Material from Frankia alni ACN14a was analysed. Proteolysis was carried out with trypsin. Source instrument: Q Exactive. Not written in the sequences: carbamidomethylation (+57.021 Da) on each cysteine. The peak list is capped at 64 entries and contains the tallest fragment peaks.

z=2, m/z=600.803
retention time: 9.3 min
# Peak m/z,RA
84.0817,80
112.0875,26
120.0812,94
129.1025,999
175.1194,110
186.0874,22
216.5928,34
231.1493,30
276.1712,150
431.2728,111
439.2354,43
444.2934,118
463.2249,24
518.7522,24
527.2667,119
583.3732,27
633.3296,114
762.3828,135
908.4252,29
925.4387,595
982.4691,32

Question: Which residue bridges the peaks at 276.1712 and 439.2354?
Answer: A residue mass of 163.0633, that of tyrosine (Y), matches the observed gap of 163.0642.

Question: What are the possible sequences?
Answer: FKYESDQKR - 99%

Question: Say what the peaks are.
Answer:
m/z 84.0817: imm. K-NH3
m/z 112.0875: imm. R-NH3
m/z 120.0812: imm. F
m/z 175.1194: y1
m/z 276.1712: b2
m/z 431.2728: y3
m/z 439.2354: b3
m/z 463.2249: y7²⁺
m/z 518.7522: y8-NH3²⁺
m/z 527.2667: y8²⁺
m/z 633.3296: y5
m/z 762.3828: y6
m/z 925.4387: y7